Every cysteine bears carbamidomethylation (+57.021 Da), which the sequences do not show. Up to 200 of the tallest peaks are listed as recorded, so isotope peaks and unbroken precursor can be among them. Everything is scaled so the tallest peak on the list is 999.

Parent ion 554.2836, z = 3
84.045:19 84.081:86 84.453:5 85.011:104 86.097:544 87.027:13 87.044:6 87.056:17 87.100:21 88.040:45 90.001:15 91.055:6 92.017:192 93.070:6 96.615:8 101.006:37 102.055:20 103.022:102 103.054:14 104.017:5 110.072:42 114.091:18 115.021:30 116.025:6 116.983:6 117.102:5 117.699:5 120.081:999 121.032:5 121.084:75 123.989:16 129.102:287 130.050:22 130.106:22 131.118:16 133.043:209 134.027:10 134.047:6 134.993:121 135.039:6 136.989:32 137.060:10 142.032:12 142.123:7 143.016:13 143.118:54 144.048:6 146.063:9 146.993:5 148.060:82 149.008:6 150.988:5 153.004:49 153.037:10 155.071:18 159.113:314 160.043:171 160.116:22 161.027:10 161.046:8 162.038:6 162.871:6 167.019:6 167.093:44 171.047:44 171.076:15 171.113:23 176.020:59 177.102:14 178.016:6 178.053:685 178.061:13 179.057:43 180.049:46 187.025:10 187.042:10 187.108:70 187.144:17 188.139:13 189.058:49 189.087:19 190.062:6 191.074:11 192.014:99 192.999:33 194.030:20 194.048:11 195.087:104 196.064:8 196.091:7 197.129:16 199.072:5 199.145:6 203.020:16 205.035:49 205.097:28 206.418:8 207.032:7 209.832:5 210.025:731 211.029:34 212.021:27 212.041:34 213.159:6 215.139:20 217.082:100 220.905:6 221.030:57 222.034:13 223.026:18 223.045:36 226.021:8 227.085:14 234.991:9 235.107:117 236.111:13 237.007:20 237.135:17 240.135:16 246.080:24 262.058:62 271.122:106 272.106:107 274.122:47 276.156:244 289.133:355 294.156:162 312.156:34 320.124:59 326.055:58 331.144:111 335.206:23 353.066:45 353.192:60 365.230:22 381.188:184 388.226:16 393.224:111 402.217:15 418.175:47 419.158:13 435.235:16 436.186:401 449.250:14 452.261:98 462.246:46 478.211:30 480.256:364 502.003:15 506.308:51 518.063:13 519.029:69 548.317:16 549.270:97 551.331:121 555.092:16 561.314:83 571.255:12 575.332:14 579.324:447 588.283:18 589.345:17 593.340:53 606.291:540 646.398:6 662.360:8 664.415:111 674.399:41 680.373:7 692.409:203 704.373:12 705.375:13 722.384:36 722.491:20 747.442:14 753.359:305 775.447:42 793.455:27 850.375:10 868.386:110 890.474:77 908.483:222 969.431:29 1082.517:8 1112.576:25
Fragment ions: 148.060 [y1], 276.156 [y2], 436.186 [y3], 549.270 [y4], 606.291 [y5], 753.359 [y6], 868.386 [y7], 969.431 [y8], 1082.517 [y9], 187.108 [b2], 381.188 [b4], 480.256 [b5], 579.324 [b6], 692.409 [b7], 793.455 [b8], 908.483 [b9], 1112.576 [b11], 130.050 [y1-H2O], 418.175 [y3-H2O], 419.158 [y3-NH3], 588.283 [y5-H2O], 850.375 [y7-H2O], 462.246 [b5-H2O], 561.314 [b6-H2O], 674.399 [b7-H2O], 775.447 [b8-H2O], 388.226 [b8-H2O++], 890.474 [b9-H2O], 159.113 [a2], 353.192 [a4], 452.261 [a5], 551.331 [a6], 664.415 [a7], 143.118 [int GL-CO], 167.093 [int GH-CO], 171.113 [int GL], 177.102 [int FG-CO], 187.144 [int LT-CO], 189.087 [int TD-CO], 195.087 [int GH], 197.129 [int LT-H2O], 199.072 [int TD-H2O], 199.145 [int VV], 205.097 [int FG], 213.159 [int VL], 215.139 [int LT], 217.082 [int TD], 237.135 [int HV], 274.122 [int LC], 289.133 [int CK], 294.156 [int VGH], 320.124 [int DFG], 331.144 [int GLC], 393.224 [int VGHV], 402.217 [int LCK], 478.211 [int FGLC], 84.045 [immonium E-H2O], 84.081 [immonium K-NH3], 86.097 [immonium L/I], 88.040 [immonium D], 102.055 [immonium E], 110.072 [immonium H], 120.081 [immonium F], 133.043 [immonium C(cam)], 121.084 [immonium F M+1], 134.047 [immonium C(cam) M+1], 160.116 [a2 M+1], 196.091 [int GH M+1]
Assignment: SVGHVVLTDFGLCKE - 99%
Mass error: -0.0 ppm
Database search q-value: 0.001
From protein: Serine/threonine-protein kinase Sgk3 (SGK3, Q96BR1)
Residues whose order the peaks leave open: S1-V2, G3-H4

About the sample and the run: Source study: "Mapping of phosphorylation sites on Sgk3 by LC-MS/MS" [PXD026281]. The sample was obtained from Homo sapiens. Sample conditions: strain: Sf9 insect cells (expression host); material: purified recombinant Sgk3 protein; extract: GluC digest. Proteins were proteolysed with Glu-C. Instrument | Q Exactive. Fragment peaks have been charge-reduced to 1+ wherever their charge could be determined.